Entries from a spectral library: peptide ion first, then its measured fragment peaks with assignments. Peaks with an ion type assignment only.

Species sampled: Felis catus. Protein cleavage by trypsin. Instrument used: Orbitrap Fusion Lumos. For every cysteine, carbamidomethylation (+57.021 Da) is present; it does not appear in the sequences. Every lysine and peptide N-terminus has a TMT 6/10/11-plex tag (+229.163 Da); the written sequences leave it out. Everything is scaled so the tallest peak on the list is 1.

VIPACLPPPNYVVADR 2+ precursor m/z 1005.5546
-----
136.075=0.08 <immonium Y>
175.119=0.22 <y1>
230.170=0.55 <tag ion>
301.243=0.35 <a1>
329.128=0.06 <internal PAC>
329.238=1.00 <b1>
414.327=0.17 <a2>
442.322=0.74 <b2>
610.414=0.08 <b4>
668.338=0.06 <internal PPPNYV>
742.449=0.11 <a5>
770.441=0.24 <b5>
883.528=0.16 <b6>
933.475=0.09 <y8>
1030.526=0.13 <y9>
1110.554=0.08 <y10-NH3>
1127.582=0.66 <y10>
1240.662=0.08 <y11>
1400.699=0.07 <y12>
1568.784=0.64 <y14>
1681.864=0.12 <y15>
-----
Probability correct: 0.99

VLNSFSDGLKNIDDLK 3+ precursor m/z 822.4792
-----
120.081=0.06 <immonium F>
230.170=1.00 <tag ion>
301.243=0.31 <a1>
329.238=0.52 <b1>
376.275=0.34 <y1>
442.322=0.23 <b2>
489.360=0.65 <y2>
528.370=0.06 <a3>
556.365=0.19 <b3>
604.386=0.38 <y3>
615.402=0.06 <a4>
643.397=0.14 <b4>
652.401=0.14 <y7 2+>
719.413=0.24 <y4>
737.455=0.91 <y9 2+>
760.447=0.17 <b10 2+>
762.470=0.07 <a5>
790.464=0.09 <b5>
794.966=0.07 <y10 2+>
816.474=0.20 <p-H2O 3+>
832.497=0.12 <y5>
838.482=0.06 <y11 2+>
874.009=0.06 <b12 2+>
877.494=0.06 <b6>
912.016=0.08 <y12 2+>
931.523=0.31 <b13 2+>
946.538=0.20 <y6>
955.532=0.15 <y13 2+>
980.523=0.06 <b14-NH3 2+>
989.036=0.58 <b14 2+>
992.522=0.61 <b7>
1012.554=0.20 <y14 2+>
1045.579=0.07 <b15 2+>
1049.543=0.10 <b8>
1060.091=0.06 <y15-H2O 2+>
1069.097=0.42 <y15 2+>
1162.630=0.08 <b9>
1303.795=0.05 <y7>
-----
Probability correct: 0.99

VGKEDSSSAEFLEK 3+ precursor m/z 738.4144
-----
120.080=0.17 <immonium F>
230.170=0.97 <tag ion>
376.275=1.00 <y1>
494.296=0.90 <b5 2+>
505.317=0.48 <y2>
624.844=0.32 <b8 2+>
660.361=0.38 <b9 2+>
724.884=0.69 <b10 2+>
732.412=0.17 <p-H2O 3+>
765.469=0.35 <y4>
798.416=0.50 <b11 2+>
854.956=0.15 <b12 2+>
894.510=0.20 <y5>
919.479=0.16 <b13 2+>
943.002=0.23 <y13 2+>
1226.636=0.38 <y9>
1448.763=0.19 <b10>
-----
Probability correct: 0.99

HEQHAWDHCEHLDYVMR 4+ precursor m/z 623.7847
-----
110.071=1.00 <immonium H>
175.118=0.28 <y1>
230.170=0.24 <tag ion>
367.229=0.12 <b1>
381.199=0.39 <b4 2+>
416.717=0.27 <b5 2+>
467.234=0.15 <y7 2+>
496.272=0.32 <b2>
568.292=0.54 <y4>
642.281=0.18 <b13 3+>
680.302=0.20 <y10 2+>
683.317=0.34 <y5>
780.336=0.33 <b10 2+>
796.401=0.43 <y6>
830.850=0.29 <y12 2+>
866.369=0.16 <y13 2+>
933.461=0.18 <y7>
1062.499=0.28 <y8>
1222.533=0.17 <y9>
-----
Probability correct: 0.99

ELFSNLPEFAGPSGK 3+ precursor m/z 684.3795
-----
102.055=0.08 <immonium E>
120.080=0.38 <immonium F>
155.081=0.05 <internal GP>
199.107=0.14 <internal PE-CO>
227.102=0.38 <internal PE>
230.170=0.25 <tag ion>
309.194=0.22 <y4 2+>
359.212=0.09 <b1>
374.171=0.12 <internal PEF>
376.275=0.19 <y1>
433.297=0.24 <y2>
445.207=0.04 <internal PEFA>
472.296=0.14 <b2>
520.329=0.33 <y3>
559.806=0.05 <y9 2+>
591.370=0.03 <a3>
617.381=0.61 <y4>
619.364=0.16 <b3>
674.403=0.72 <y5>
688.386=0.07 <b4-H2O>
706.396=0.17 <b4>
745.440=0.24 <y6>
792.444=0.13 <a5>
802.428=0.10 <b5-H2O>
820.439=1.00 <b5>
892.507=0.11 <y7>
905.528=0.16 <a6>
915.505=0.04 <b6-H2O>
933.523=0.82 <b6>
1021.544=0.04 <y8>
1118.600=0.08 <y9>
1142.584=0.05 <b8-NH3>
1159.618=0.22 <b8>
1306.684=0.04 <b9>
-----
Probability correct: 0.99